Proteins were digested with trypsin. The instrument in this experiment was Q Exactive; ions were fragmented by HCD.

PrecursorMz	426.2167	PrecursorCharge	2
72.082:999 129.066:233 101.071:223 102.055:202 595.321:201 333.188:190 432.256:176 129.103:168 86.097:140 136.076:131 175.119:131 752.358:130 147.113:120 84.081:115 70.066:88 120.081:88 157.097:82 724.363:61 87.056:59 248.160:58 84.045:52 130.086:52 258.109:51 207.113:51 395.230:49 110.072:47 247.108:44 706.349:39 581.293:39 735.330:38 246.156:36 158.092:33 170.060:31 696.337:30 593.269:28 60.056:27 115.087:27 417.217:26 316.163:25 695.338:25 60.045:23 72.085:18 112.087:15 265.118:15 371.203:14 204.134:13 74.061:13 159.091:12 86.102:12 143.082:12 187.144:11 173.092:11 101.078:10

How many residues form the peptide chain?
8 residues long.

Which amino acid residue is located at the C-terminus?
Lysine, K.

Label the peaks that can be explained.
147.113 (y(1)); 248.160 (y(2)); 395.230 (y(3)); 581.293 (y(5)); 695.338 (y(6)); 752.358 (y(7)); 157.097 (b(2)); 130.086 (y(1)-NH3); 735.330 (y(7)-NH3); 129.103 (a(2)); 72.082 (V immonium); 74.061 (T immonium); 84.045 (E-H2O immonium); 84.081 (K-NH3 immonium); 87.056 (N immonium); 102.055 (E immonium); 120.081 (F immonium)

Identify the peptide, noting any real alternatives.
  VGNGEFTK | confident, 99%

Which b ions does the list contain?
b2.

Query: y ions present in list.
y1, y2, y3, y5, y6 and y7.